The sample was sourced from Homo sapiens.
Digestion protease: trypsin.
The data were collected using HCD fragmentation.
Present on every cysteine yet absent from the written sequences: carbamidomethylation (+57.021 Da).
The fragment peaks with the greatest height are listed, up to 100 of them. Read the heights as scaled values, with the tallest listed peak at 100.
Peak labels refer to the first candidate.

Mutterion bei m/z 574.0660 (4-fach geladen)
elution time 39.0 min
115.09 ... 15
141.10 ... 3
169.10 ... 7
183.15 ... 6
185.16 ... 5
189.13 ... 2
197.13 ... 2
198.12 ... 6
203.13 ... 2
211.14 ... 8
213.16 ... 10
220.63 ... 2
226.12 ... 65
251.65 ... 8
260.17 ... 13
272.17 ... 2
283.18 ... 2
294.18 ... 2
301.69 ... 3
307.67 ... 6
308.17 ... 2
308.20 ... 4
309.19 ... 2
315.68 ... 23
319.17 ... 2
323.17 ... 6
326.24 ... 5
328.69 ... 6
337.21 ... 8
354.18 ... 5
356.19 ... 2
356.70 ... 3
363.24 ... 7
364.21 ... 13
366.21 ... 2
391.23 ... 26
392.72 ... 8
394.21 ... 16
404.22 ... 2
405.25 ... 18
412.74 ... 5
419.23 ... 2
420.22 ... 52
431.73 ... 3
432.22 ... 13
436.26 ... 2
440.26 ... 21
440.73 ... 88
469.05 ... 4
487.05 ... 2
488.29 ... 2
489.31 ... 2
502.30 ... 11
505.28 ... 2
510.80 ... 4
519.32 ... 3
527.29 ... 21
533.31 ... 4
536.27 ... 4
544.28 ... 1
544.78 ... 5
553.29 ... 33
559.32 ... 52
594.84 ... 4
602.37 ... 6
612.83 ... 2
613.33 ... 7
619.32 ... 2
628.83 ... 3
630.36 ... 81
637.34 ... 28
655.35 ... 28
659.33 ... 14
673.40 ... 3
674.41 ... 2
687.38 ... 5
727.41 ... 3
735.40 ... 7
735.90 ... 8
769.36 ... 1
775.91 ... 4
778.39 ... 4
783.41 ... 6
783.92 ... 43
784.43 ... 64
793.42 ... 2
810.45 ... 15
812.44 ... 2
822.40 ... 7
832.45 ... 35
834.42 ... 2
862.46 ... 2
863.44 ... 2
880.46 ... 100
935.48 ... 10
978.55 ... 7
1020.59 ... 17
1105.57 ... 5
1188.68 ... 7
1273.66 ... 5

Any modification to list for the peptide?
Negative.

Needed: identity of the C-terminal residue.
Arginine (R).

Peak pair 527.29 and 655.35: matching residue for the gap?
The two peaks differ by 128.06; this matches glutamine (Q), residue mass 128.06.

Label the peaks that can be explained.
y2 +PR: 272.17
y4 +PA: 440.26
y4++: 220.63
y5 +S: 527.29
y6 +Q: 655.35
y7 +Q: 783.41
y8 +P: 880.46
y8++: 440.73
y10 +PQ: 1105.57
y10++: 553.29
y12 +PA: 1273.66
y12++: 637.34
y14++ +PV: 735.40
y15++ +P: 783.92
y16++ +P: 832.45
b2 +PL: 211.14
b3 +P: 308.20
b4 +P: 405.25
b5 +P: 502.30
b6 +Q: 630.36
b7 +P: 727.41
b10 +PPV: 1020.59
b12 +PA: 1188.68
y6-H2O++: 319.17
y8-NH3: 863.44
y8-H2O++: 431.73
y8-NH3++: 432.22
y10-H2O++: 544.28
y10-NH3++: 544.78
y12-NH3++: 628.83
b6-NH3: 613.33
a2: 183.15
int. PA-CO: 141.10
int. PA: 169.10
int. PV: 197.13
int. PQ-CO: 198.12
int. PQ: 226.12
int. PPV: 294.18
int. PPQ: 323.17
int. QPQ: 354.18
int. PPPV: 391.23
int. PAPQ: 394.21
int. PPPQ: 420.22
int. PPPVP: 488.29
int. PPPVPA: 559.32
y14++ isotope: 735.90
y15++ isotope: 784.43

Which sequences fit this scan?
PLPPPQPPPVPAPQPQQSPAPR
Confidence: very high

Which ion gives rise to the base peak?
mz=880.46; ion=y8; description=the last 8 residues (PQQSPAPR), charge 1+